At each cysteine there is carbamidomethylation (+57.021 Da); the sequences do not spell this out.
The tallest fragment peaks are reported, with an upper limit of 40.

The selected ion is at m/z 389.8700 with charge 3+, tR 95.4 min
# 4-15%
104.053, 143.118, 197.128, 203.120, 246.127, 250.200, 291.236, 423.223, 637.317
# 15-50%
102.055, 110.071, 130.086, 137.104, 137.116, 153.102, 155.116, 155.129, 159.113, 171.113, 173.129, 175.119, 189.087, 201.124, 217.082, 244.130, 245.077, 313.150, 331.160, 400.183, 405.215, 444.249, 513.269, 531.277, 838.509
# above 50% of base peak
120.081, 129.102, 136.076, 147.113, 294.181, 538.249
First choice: KDSLSVN[+0.9840]EFK
Reliability: near certain
Modified residues: deamidation on N7
Chemical formula: C51H82N12O19
Backbone bonds with an ion: 8 of 9
Species: Homo sapiens
Observed mass: 1166.588 Da
Residues the ladder does not order: K1-D2
Peak labels: 102.055 E immonium; 120.081 F immonium; 129.102 y1-H2O; 130.086 y1-NH3; 147.113 y1; 173.129 internal SL-CO; 201.124 internal SL; 217.082 internal N[+0.9840]E-CO; 244.130 b2; 245.077 internal N[+0.9840]E; 294.181 y2; 313.150 b3-H2O; 331.160 b3; 405.215 y3-H2O; 423.223 y3; 444.249 b4; 513.269 b5-H2O; 531.277 b5; 538.249 y4; 637.317 y5

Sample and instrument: Organism of origin: Homo sapiens. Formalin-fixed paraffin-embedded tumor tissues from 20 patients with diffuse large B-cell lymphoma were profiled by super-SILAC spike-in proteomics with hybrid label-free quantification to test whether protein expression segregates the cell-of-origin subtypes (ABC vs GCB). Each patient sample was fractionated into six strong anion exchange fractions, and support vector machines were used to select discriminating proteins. Conditions of this sample: material: formalin-fixed paraffin-embedded tumor tissue; clinical group: diffuse large B-cell lymphoma; mixed: patient tumor and super-SILAC cell line standard; extract: tryptic peptides, strong anion exchange fractionation. Cleaved with trypsin. Dissociation method: HCD.